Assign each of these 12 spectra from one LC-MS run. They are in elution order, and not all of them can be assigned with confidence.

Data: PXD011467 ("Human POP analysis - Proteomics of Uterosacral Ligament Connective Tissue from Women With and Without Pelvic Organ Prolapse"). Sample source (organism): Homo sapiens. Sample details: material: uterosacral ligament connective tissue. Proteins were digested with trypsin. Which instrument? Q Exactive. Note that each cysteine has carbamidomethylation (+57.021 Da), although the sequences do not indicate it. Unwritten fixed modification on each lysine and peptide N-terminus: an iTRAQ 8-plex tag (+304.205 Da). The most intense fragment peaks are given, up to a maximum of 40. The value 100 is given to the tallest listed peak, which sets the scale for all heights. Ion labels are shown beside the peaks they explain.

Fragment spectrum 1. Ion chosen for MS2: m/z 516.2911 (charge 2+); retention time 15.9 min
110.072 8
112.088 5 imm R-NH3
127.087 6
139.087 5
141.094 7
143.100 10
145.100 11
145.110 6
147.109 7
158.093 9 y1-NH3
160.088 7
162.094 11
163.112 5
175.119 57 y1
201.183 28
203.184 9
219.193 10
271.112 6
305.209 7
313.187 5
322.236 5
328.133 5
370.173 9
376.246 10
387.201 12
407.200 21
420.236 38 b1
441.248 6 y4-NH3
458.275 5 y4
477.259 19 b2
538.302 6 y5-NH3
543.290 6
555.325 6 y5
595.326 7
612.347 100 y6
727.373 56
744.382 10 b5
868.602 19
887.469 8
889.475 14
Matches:
1) DGPP(ox)GLR (75%)

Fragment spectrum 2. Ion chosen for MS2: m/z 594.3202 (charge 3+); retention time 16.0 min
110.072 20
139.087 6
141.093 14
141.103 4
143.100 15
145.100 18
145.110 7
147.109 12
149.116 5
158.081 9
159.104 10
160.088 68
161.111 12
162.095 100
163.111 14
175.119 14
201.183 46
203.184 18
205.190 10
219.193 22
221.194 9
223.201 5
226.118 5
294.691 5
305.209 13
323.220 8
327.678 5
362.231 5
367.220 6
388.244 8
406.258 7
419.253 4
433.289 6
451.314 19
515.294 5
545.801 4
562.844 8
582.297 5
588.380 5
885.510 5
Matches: none found

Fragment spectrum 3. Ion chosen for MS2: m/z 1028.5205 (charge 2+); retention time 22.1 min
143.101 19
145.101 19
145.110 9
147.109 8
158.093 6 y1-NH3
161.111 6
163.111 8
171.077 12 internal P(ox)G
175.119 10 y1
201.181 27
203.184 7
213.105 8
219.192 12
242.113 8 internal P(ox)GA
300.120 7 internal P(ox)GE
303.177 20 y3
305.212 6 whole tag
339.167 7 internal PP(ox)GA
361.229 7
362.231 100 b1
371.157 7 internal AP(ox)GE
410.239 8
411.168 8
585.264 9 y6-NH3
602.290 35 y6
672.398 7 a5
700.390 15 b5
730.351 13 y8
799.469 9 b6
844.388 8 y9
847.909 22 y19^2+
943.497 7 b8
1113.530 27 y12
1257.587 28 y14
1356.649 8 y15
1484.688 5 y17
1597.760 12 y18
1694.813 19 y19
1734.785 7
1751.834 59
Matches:
1) GPP(ox)GAVGSP(ox)GVNGAP(ox)GEAGR (75%)

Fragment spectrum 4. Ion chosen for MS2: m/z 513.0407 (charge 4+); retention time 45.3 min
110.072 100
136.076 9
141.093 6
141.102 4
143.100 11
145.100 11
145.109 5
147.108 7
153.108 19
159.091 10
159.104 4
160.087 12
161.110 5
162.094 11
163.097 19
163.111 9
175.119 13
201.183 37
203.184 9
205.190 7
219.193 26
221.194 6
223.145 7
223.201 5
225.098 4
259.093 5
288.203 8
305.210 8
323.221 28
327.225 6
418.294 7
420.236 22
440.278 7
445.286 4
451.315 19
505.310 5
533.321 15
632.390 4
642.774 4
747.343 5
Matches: none found

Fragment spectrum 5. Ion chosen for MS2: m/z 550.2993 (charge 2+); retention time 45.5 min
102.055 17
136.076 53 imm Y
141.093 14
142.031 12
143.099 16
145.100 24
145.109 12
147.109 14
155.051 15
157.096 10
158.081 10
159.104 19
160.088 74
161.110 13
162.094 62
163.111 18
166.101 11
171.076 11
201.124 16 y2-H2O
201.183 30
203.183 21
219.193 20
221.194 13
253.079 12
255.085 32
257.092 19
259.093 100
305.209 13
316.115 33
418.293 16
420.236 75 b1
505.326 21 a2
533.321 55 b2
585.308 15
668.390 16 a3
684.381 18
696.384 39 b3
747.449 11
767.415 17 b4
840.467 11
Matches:
1) DLYANTV (85%)
Calculated monoisotopic mass: 1098.5864 Da
Intensity explained: 29%
Bonds covered: 4 of 6
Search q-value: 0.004

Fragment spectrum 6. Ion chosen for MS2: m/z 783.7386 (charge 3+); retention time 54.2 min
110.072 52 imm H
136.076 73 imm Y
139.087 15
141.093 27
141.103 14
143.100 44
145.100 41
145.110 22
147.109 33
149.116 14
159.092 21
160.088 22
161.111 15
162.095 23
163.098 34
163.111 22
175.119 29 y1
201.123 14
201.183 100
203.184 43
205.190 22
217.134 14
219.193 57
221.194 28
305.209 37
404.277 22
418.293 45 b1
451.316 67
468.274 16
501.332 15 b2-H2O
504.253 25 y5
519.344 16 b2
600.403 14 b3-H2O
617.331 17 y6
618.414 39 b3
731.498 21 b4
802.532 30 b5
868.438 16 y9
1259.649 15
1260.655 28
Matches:
1) ITVIAVYEDGDGGHLTGNGR with an M+1 precursor (90%)
Calculated monoisotopic mass: 2347.2075 Da
Intensity explained: 33%
Bonds covered: 9 of 19
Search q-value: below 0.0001
Organism: Homo sapiens

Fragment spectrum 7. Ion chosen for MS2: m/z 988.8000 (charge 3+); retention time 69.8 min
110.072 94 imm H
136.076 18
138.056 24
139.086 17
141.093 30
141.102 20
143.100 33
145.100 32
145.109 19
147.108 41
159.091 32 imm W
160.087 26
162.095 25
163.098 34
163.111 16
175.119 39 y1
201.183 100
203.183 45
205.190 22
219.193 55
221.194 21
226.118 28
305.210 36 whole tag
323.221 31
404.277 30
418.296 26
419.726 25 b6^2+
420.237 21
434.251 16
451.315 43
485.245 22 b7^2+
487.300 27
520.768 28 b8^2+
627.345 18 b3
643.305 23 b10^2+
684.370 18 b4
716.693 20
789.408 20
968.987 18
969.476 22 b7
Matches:
1) ANHGPGMAMNWPQFEEWSADLNR with an M+2 precursor (45%)
2) ANHGPGMAMNWPQFEEWSADLN(deam)R with an M+1 precursor (10%)
The 1 Da shift has two readings: isotope or deamidation.

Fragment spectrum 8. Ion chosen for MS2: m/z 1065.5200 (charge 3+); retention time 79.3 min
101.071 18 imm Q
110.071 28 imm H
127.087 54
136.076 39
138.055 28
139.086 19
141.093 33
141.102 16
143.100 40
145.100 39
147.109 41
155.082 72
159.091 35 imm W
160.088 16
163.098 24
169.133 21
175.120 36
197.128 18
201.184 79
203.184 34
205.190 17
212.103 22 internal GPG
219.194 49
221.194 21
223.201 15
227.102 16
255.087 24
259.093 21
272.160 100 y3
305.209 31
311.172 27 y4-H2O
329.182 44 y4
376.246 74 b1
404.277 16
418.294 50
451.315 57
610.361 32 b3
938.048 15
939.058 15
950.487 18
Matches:
1) APHPDQPEFTPVQDELEAMELWGPGV with an M+1 precursor (60%)

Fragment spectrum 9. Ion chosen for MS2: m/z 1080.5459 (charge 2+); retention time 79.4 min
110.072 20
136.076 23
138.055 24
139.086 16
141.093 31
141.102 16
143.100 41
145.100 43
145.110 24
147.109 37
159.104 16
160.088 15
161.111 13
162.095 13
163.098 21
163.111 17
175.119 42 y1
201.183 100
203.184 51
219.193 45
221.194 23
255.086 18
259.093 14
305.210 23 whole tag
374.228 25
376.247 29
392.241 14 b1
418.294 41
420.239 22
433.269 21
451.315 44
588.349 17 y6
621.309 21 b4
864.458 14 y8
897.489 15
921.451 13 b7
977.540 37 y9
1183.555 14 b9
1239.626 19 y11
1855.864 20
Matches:
1) SGGDNSVFDIFELTGAAR (90%)
Calculated monoisotopic mass: 2159.0802 Da
Intensity explained: 20%
Bonds covered: 7 of 17
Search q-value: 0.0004
Organism: Homo sapiens

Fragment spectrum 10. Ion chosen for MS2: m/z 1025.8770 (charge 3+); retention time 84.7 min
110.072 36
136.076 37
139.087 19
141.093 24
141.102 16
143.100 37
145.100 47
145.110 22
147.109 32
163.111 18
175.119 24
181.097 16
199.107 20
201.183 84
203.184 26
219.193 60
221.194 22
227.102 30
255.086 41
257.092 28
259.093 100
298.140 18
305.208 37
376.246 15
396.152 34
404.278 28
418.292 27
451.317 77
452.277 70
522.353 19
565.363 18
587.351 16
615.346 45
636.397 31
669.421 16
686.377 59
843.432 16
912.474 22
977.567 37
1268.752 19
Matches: unidentified

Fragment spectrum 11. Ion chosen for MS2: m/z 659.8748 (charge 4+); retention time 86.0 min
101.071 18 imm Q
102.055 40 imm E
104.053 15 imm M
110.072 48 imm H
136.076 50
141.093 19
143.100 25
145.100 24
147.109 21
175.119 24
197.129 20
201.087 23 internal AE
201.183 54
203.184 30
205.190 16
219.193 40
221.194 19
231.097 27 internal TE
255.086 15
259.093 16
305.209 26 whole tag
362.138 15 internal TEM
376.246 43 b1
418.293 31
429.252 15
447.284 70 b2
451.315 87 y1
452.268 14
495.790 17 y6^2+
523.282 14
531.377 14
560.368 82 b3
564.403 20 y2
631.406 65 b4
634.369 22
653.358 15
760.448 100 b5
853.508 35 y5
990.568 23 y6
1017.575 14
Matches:
1) AALAEITEMVAQLHGTMIK with an M+1 precursor (98%)
Calculated monoisotopic mass: 2634.4698 Da
Intensity explained: 59%
Bonds covered: 9 of 18
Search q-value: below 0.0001
Organism: Homo sapiens

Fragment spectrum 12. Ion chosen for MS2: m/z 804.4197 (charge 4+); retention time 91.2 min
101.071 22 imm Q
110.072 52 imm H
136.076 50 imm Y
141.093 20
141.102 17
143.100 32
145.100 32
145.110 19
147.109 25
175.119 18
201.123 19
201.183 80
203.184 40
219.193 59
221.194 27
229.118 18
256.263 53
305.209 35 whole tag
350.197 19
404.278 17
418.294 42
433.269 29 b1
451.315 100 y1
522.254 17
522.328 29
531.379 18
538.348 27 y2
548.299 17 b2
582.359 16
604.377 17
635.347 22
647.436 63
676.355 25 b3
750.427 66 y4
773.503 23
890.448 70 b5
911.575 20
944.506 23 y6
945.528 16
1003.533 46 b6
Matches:
1) QDQVDILTDLAAYFEEIGHPDSK with an M+2 precursor (90%)
Calculated monoisotopic mass: 3211.6498 Da
Intensity explained: 42%
Bonds covered: 9 of 22
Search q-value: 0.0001
Organism: Homo sapiens